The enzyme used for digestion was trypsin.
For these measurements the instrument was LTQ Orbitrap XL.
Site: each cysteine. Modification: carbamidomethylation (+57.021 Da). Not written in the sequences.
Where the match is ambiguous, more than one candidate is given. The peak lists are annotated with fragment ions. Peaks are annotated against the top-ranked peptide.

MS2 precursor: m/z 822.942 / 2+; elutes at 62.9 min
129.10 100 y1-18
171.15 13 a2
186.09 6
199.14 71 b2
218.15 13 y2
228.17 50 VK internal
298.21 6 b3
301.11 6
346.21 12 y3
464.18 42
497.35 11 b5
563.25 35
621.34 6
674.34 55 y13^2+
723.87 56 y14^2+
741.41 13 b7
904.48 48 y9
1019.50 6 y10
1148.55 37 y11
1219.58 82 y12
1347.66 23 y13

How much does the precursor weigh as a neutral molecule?
Mass (neutral) 1643.869 Da, computed as (m/z − 1.00728) × 2.

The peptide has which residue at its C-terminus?
Lysine [K].

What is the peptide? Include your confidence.
VVVKAEDGSETALQAK
Probability: 0.99
Other contenders: n/a

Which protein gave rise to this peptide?
Dihydrolipoyl dehydrogenase 3 (lpd3, P31046), residues 123 to 138 (not unique: other genes encoding it, 4).

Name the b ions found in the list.
b2, b3, b5 and b7.

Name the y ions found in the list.
y2, y3, y9, y10, y11, y12, y13 and y14.